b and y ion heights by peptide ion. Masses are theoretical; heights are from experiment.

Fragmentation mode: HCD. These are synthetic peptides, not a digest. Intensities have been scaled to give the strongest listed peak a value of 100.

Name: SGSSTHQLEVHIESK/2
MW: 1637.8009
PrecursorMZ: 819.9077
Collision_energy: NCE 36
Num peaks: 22
145.061 11 b2
147.113 24 y1
232.093 11 b3
234.145 75 y2
363.187 40 y3
476.271 38 y4
557.231 31 b6
582.276 42 b11++
610.325 7 y10++
613.330 35 y5
638.818 11 b12++
685.290 40 b7
703.339 9 b13++
712.399 9 y6
798.374 30 b8
841.441 14 y7
927.417 72 b9
954.525 19 y8
1026.485 100 b10
1082.584 15 y9
1163.544 27 b11
1219.643 11 y10

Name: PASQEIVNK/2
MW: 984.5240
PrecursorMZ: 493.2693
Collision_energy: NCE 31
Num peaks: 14
147.113 23 y1
169.097 60 b2
256.129 14 b3
261.156 40 y2
360.224 23 y3
384.188 6 b4
473.308 10 y4
513.230 24 b5
602.351 14 y5
626.314 30 b6
725.383 14 b7
730.409 13 y6
817.441 100 y7
888.479 64 y8

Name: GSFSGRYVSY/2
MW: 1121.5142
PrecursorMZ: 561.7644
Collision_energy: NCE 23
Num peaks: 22
145.061 6 b2
182.081 56 y1
269.113 100 y2
292.129 3 b3
368.182 2 y3
378.177 1 b7++
379.161 10 b4
416.203 1 y7++
427.711 5 b8++
436.183 1 b5
471.227 10 b9++
489.738 38 y8++
531.245 1 y4
533.254 2 y9++
592.284 5 b6
687.346 3 y5
744.367 37 y6
755.347 10 b7
831.400 65 y7
854.416 93 b8
941.448 39 b9
978.468 13 y8